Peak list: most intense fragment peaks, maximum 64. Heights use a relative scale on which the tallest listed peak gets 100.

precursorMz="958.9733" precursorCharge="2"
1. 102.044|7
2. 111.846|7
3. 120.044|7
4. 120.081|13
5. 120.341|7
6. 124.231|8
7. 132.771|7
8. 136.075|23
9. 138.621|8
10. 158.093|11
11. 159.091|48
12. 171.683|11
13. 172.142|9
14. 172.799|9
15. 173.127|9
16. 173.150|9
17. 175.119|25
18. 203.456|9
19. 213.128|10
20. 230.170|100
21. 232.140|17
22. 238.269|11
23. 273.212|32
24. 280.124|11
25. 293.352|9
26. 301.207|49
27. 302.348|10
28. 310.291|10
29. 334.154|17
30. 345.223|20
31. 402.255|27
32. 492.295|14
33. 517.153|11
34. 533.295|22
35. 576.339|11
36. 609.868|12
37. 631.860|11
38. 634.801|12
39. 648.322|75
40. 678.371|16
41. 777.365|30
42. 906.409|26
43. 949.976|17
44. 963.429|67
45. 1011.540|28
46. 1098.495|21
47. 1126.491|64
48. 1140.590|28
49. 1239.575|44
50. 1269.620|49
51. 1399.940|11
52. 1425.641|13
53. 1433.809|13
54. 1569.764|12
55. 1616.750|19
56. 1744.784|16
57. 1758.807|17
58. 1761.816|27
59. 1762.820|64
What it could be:
#1 (tmt)-ATMDEEGYIWFLGR, 99%
Elemental formula: C85[13C]4H130N19[15N]O25S
Calculated monoisotopic mass: 1915.9341 Da
Error: -1.1 ppm
Cleavages seen: 13 of 13
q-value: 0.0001
Protein: medium-chain acyl-CoA ligase (ACSM1, A0ABI7Z394)
Protein positions: 454-467
Protein's organism: Felis catus
Measured neutral mass: 1915.932 Da
Residues the ladder does not order: none
Matched peaks:
intact tag: 230.170
b4+: 648.322
b7+: 963.429
b8+: 1126.491
y10+: 1269.620
b1+: 301.207
imm. W: 159.091
b9+: 1239.575
a1+: 273.212
b5+: 777.365
y9+: 1140.590
y8+: 1011.540
b2+: 402.255
b6+: 906.409
y1+: 175.119
imm. Y: 136.075
b3+: 533.295
a8+: 1098.495
y3+: 345.223
y13+: 1616.750
internal WF: 334.154
y2+: 232.140
parent-H2O++: 949.976
y5+: 678.371
y4+: 492.295
imm. F: 120.081
y1-NH3+: 158.093

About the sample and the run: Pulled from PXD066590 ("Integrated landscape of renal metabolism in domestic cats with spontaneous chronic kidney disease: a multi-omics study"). Organism: Felis catus. Conditions of this sample: material: kidney medulla. Proteolysis was carried out with trypsin. What were the spectra measured on? Orbitrap Fusion Lumos.